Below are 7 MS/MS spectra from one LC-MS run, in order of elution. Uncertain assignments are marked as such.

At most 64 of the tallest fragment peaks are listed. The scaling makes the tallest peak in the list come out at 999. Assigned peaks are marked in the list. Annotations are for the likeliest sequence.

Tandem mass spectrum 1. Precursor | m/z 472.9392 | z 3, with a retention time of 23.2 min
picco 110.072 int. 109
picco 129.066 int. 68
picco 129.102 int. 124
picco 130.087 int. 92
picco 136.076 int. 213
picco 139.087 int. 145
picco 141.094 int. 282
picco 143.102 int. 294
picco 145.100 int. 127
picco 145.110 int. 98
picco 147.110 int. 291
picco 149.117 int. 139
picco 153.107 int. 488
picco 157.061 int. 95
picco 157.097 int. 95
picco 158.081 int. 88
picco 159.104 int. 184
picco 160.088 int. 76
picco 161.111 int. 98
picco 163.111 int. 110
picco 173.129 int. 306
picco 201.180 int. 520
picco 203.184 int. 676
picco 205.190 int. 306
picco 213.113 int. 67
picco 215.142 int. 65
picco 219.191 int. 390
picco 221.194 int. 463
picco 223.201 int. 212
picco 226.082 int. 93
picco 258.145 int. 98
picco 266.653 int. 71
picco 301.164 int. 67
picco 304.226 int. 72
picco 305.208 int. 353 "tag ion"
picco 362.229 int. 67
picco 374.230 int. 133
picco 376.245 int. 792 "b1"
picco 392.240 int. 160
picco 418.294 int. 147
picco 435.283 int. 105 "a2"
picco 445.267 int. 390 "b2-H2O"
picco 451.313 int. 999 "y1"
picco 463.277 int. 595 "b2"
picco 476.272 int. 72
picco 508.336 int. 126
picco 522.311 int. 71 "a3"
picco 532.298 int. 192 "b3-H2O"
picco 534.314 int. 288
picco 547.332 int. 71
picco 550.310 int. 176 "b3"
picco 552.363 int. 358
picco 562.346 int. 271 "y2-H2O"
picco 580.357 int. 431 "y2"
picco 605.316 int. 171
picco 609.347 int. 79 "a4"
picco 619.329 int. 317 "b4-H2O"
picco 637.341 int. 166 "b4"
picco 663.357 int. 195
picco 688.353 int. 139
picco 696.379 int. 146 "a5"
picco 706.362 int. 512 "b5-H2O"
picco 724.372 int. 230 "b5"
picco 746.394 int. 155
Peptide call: [iTRAQ8plex]-ASSSSLEK[iTRAQ8plex]
Reliability: 99%

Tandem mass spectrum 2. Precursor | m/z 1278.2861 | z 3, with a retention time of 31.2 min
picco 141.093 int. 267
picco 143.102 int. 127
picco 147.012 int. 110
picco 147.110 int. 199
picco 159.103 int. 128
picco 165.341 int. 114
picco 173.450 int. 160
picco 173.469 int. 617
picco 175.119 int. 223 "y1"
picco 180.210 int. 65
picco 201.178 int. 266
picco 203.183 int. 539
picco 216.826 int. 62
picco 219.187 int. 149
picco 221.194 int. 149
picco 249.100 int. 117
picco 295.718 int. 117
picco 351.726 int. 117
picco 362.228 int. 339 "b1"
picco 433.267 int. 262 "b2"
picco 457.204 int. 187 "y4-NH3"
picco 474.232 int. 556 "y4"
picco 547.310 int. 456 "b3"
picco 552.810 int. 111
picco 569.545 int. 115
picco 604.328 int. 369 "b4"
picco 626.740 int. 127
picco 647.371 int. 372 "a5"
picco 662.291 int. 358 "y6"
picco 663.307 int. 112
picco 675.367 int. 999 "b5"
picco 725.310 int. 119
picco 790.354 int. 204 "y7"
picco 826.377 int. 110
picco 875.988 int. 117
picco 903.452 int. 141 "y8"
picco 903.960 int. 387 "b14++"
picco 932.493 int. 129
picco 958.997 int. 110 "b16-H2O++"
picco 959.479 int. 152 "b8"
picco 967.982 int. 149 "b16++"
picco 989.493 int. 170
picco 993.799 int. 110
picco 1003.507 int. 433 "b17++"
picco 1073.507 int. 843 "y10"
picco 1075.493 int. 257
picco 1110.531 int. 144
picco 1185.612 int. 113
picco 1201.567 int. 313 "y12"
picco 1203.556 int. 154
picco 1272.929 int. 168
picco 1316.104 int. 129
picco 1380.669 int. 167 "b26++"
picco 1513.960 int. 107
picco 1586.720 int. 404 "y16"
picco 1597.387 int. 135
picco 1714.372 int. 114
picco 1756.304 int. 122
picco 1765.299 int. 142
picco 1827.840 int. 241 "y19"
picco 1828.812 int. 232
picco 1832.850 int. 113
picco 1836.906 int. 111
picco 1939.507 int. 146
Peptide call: [iTRAQ8plex]-GANGAP[Oxidation]GNDGAK[iTRAQ8plex]GDAGAP[Oxidation]GAP[Oxidation]GSQGAP[Oxidation]GLQGMP[Oxidation]GER
Reliability: 40%
Competing matches: another sequence or form (60%)

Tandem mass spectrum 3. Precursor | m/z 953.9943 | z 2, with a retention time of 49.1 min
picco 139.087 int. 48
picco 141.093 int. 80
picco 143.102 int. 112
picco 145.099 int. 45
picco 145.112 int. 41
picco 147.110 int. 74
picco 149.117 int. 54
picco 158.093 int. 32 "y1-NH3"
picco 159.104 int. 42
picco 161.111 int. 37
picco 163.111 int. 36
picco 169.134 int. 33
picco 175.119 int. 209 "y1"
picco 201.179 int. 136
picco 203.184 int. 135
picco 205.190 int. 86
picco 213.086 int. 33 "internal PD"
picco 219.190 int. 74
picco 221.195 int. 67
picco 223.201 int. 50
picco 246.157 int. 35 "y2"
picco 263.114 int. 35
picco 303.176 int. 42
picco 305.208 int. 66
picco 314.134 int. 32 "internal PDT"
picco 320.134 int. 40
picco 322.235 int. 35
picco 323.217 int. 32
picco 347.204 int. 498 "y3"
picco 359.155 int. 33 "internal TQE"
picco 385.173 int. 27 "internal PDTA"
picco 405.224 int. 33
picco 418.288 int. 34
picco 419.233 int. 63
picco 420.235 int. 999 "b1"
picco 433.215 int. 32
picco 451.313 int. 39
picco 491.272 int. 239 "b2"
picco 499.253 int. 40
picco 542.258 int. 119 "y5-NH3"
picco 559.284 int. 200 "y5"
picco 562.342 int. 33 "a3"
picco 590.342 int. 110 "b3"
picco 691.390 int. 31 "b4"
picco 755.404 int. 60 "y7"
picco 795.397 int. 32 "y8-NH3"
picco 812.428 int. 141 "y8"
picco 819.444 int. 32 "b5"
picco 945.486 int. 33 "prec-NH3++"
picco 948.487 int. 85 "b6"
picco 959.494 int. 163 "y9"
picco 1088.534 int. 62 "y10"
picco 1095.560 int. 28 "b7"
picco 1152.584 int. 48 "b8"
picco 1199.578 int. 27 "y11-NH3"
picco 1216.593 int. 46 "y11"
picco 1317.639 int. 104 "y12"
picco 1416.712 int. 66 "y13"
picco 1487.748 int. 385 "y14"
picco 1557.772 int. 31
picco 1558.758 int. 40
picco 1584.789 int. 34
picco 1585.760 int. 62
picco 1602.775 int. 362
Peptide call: [iTRAQ8plex]-N[Deamidated]AVTQEFGPVPDTAR
Reliability: 99%

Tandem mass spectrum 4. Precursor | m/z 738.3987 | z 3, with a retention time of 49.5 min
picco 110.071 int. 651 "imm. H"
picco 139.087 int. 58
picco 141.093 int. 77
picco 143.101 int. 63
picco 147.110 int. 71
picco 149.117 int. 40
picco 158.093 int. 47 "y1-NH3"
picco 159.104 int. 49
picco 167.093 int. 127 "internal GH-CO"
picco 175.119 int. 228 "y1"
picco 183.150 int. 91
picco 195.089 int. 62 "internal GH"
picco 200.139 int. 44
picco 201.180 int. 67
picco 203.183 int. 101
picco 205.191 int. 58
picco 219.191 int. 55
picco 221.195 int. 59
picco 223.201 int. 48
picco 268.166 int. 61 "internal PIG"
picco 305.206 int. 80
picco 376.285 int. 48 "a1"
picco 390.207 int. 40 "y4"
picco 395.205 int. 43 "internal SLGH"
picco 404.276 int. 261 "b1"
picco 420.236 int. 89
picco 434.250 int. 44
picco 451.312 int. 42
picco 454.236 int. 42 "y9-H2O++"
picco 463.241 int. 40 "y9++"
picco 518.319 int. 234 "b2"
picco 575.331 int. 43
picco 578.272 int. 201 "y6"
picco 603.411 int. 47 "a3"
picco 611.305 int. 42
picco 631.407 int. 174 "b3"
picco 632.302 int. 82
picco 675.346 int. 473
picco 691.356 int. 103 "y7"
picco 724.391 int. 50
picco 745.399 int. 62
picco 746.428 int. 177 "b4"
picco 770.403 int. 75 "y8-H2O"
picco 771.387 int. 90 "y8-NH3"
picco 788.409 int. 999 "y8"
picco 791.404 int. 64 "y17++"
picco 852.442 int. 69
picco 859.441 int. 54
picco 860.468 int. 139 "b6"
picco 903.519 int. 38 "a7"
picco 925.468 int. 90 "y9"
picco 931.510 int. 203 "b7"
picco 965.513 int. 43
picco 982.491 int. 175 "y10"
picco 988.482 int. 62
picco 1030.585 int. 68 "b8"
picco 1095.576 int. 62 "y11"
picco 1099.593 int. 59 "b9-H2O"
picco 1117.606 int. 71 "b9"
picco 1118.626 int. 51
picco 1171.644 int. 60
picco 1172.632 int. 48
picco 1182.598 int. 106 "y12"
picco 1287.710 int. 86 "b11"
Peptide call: [iTRAQ8plex]-VNIN[Deamidated]GGAVSLGHPIGMSGAR at M+1
Reliability: 90%

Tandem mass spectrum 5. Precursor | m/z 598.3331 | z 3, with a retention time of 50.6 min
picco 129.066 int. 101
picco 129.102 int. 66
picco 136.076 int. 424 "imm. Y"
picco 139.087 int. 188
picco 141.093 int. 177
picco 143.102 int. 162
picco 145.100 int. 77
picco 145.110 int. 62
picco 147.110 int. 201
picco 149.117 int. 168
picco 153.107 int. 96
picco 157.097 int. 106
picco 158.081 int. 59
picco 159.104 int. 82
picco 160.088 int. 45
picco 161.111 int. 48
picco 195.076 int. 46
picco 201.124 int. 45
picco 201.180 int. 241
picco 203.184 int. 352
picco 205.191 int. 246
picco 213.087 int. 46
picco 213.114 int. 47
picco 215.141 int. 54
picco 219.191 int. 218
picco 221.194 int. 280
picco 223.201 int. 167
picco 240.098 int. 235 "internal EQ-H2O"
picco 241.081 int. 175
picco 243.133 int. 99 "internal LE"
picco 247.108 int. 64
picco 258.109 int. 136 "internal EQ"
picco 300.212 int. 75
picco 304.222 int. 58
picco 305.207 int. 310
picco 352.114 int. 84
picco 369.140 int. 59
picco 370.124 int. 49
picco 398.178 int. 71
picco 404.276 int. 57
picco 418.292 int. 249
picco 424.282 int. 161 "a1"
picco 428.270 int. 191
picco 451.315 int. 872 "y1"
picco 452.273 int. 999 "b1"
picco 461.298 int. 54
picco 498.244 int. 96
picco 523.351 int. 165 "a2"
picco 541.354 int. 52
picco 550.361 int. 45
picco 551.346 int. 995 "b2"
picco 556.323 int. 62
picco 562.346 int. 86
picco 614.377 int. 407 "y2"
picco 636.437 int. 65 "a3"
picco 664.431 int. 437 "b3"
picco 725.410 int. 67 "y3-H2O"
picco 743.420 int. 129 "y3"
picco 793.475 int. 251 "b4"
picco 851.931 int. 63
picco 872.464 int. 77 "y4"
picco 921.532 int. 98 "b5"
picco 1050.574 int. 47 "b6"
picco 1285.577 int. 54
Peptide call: [iTRAQ8plex]-FVLEQEEYK[iTRAQ8plex]
Reliability: 99%

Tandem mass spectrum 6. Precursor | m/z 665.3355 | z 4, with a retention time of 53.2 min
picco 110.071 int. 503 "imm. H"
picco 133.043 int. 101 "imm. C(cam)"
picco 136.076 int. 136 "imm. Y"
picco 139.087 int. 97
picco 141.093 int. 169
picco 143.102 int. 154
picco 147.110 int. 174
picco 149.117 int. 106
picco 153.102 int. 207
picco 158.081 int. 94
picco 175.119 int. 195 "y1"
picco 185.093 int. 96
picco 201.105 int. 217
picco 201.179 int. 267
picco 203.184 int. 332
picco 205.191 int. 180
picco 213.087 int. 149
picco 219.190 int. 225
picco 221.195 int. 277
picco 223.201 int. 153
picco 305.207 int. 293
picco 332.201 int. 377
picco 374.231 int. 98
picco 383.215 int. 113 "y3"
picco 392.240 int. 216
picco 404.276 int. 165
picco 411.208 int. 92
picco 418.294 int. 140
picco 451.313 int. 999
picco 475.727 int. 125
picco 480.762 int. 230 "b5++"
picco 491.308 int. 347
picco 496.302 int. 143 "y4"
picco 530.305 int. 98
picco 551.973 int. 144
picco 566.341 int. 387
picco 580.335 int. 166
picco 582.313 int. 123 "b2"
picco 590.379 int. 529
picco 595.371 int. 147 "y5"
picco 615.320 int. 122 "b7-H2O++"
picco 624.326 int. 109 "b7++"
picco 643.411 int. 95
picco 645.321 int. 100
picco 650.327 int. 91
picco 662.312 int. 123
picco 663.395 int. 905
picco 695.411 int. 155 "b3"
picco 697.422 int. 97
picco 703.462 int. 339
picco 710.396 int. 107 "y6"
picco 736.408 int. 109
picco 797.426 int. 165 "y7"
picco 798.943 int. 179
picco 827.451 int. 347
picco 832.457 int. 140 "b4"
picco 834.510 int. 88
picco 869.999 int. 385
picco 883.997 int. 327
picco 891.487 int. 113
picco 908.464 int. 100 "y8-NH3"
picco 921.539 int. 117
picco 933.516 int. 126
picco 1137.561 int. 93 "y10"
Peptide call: [iTRAQ8plex]-NYLHQWTC[Carbamidomethyl]LPDQSDVIHAR at M+1
Reliability: 99%

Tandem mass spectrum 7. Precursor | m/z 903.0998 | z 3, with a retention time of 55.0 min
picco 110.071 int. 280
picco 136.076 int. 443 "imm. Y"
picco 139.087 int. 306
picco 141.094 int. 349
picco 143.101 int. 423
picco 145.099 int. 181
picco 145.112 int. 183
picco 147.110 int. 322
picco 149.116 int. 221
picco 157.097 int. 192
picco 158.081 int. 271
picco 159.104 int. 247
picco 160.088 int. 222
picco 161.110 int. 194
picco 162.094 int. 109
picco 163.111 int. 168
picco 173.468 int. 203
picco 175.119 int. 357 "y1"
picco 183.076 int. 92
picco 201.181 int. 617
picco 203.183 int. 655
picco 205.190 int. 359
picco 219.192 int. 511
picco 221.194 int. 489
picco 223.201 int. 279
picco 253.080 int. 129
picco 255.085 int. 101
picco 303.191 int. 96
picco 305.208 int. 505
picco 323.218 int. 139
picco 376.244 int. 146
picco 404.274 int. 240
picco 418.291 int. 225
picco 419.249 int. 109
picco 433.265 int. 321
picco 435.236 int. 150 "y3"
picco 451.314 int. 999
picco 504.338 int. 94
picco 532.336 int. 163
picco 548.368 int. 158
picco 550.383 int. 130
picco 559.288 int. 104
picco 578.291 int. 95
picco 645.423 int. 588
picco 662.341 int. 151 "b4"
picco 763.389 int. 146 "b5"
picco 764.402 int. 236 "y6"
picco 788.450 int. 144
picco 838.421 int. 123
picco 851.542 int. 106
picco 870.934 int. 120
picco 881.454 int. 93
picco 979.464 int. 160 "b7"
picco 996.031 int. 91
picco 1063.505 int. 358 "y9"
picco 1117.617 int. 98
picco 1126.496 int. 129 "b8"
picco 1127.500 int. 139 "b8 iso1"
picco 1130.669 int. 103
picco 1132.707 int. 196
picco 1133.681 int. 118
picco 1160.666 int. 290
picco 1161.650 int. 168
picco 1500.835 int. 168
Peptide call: [iTRAQ8plex]-NGGETSEM[Oxidation]YLIQPSDSIEPYR at M+1
Reliability: 90%

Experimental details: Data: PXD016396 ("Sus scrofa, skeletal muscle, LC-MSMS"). The biological source of the sample is Sus scrofa domesticus. Conditions of this sample: run type: fraction series; strain: Duroc x Landrace x Large White crossbred; material: longissimus dorsi skeletal muscle; multiplexed diets: control (1.31% lysine), lysine deficiency (0.83% lysine), lysine rescue, pooled reference; fraction: 8. Digestion: trypsin. Spectra from Orbitrap Fusion, fragmentation method HCD.